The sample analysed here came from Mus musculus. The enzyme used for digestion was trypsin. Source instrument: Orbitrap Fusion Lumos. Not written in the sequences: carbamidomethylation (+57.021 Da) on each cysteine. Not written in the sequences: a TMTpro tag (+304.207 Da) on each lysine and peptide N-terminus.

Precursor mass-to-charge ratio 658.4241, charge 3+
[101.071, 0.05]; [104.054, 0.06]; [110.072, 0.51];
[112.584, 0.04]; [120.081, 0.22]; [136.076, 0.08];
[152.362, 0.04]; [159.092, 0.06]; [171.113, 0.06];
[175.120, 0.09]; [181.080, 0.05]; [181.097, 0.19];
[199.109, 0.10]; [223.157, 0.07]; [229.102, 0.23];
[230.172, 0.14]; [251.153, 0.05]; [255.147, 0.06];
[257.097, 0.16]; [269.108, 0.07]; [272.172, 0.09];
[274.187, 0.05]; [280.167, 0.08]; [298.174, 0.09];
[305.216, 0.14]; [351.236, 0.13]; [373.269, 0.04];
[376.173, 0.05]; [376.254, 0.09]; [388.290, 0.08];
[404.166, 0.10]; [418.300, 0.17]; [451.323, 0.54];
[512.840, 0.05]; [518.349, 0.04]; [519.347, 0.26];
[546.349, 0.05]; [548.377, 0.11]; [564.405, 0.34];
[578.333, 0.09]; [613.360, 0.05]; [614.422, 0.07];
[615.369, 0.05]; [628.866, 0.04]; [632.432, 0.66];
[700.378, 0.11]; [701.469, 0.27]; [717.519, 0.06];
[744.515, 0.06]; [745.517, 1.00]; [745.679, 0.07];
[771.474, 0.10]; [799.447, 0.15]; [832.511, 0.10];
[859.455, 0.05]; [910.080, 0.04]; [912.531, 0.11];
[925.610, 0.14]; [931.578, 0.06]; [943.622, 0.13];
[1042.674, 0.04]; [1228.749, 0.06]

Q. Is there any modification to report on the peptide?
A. None.

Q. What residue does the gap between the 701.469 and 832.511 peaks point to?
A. Gap 131.042: methionine (M), residue mass 131.040.

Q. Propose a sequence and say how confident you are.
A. LTLLPTVVMHLK
Assignment confidence: firm

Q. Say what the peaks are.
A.
| m/z | ion |
|---|---|
| 451.32 | y1 |
| 564.41 | y2 |
| 701.47 | y3 |
| 351.24 | y3++ |
| 832.51 | y4 |
| 931.58 | y5 |
| 1228.75 | y8 |
| 418.30 | b1 |
| 519.35 | b2 |
| 632.43 | b3 |
| 745.52 | b4 |
| 943.62 | b6 |
| 1042.67 | b7 |
| 614.42 | b3-H2O |
| 925.61 | b6-H2O |
| 717.52 | a4 |
| 171.11 | int. PT-CO |
| 181.10 | int. PT-H2O |
| 199.11 | int. PT |
| 223.16 | int. HL-CO |
| 251.15 | int. HL |
| 269.11 | int. MH |
| 104.05 | Imm-M |
| 110.07 | Imm-H |
| 305.22 | intact tag |

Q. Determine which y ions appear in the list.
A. y1, y2, y3, y4, y5 and y8.

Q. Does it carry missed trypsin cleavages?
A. The peptide contains none.

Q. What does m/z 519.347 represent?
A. The annotation at m/z 519.347 is b2, which stands for the first 2 residues (LT), charge 1+.

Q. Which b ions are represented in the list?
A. b1, b2, b3, b4, b6 and b7.